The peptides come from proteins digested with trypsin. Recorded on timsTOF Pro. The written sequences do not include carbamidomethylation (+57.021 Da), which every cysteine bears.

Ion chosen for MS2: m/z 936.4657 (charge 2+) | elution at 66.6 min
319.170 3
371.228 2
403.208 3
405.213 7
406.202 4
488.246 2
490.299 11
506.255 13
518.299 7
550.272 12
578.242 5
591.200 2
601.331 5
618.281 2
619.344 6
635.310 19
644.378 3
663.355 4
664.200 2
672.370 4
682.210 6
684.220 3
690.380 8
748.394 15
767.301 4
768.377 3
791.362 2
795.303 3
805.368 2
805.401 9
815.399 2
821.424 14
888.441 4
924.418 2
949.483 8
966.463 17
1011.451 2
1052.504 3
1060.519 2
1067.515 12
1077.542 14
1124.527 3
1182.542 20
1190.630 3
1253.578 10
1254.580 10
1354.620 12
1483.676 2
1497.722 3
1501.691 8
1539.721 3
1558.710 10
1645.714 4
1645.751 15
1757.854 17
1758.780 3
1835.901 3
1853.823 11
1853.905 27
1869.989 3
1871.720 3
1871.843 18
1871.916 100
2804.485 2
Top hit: LLSGFTADTSMIQTSSGR (very strong)
Mods: none | Molecular formula: C78H130N22O29S | Calculated monoisotopic mass: 1870.9095 Da | Precursor error: +3.9 ppm | Share of listed intensity explained: 60% | Bond coverage: 12 of 17 | Order taken from the database: S10-M11, Q13-T14, S16-R18
Identified fragments:
1871.92	precursor
1182.54	y11
635.31	y6
966.46	y9
1645.75	y16
748.39	y7
1354.62	y13
1067.52	y10
490.30	a5
1558.71	y15
1254.58	y12 isotope
1253.58	y12
805.40	b8
690.38	b7
1501.69	y14
405.21	internal LSGF
518.30	b5
619.34	b6
601.33	b6-H2O
888.44	b9-H2O
672.37	b7-H2O
406.20	y4
319.17	y3
1124.53	b11
1483.68	y14-H2O
371.23	b4
618.28	y6-NH3
Probably mixed in: DSDGCFIQQGTLFNNR (2+, m/z 936.42): y4 550.27, y5 663.36, b6 682.21, y7 821.42, y8 949.48, y9 1077.54, y10 1190.63, y12 1497.72